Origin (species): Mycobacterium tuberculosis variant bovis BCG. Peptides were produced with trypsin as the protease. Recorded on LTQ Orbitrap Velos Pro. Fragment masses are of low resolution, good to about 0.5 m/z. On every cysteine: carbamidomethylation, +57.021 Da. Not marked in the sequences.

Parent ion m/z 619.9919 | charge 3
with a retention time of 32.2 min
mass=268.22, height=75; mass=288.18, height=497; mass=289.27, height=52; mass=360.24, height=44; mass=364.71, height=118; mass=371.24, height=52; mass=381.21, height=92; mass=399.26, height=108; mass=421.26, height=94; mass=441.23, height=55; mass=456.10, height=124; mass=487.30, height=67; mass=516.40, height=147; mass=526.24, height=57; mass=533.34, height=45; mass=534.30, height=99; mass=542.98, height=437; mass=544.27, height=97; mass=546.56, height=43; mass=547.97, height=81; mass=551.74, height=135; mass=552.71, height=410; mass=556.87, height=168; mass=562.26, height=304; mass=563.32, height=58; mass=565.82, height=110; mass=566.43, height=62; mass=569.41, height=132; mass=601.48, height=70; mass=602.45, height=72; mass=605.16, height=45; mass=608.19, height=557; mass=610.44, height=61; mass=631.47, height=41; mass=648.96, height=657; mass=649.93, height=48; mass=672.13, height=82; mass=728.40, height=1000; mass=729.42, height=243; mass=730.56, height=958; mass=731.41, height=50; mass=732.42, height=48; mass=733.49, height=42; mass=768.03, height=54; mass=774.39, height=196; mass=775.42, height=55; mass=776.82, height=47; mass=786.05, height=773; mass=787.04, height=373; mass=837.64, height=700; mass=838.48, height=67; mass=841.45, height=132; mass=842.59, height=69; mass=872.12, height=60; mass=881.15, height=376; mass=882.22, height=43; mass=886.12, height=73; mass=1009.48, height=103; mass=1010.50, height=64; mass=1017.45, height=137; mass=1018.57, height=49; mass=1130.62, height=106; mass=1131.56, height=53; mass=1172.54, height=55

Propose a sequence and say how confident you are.
PSTIYPDDKLPDLDLR [confident]

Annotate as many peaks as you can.
728.40: y_6 | 730.56: y_12++ | 786.05: b_14++ | 837.64: y_14++ | 648.96: y_11++ | 288.18: y_2 | 542.98: y_9++ | 881.15: y_15++ | 562.26: b_5 | 729.42: y_6 iso1 | 774.39: b_7 | 556.87: b_10-H2O++ | 516.40: y_4 | 1017.45: b_9 | 841.45: y_7 | 364.71: y_6++ | 565.82: b_10++ | 399.26: b_4 | 1130.62: b_10 | 544.27: b_5-H2O | 421.26: y_7++ | 381.21: b_4-H2O | 672.13: b_12++ | 268.22: b_3-H2O | 563.32: b_5 iso1 | 775.42: b_7 iso1 | 1131.56: b_10 iso1 | 371.24: a_4 | 1018.57: b_9 iso1

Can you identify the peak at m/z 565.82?
Ion: b_10++. m/z: 565.82. Corresponds to the first 10 residues (PSTIYPDDKL), charge 2+.

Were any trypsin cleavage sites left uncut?
The number of missed sites is 1: after K9.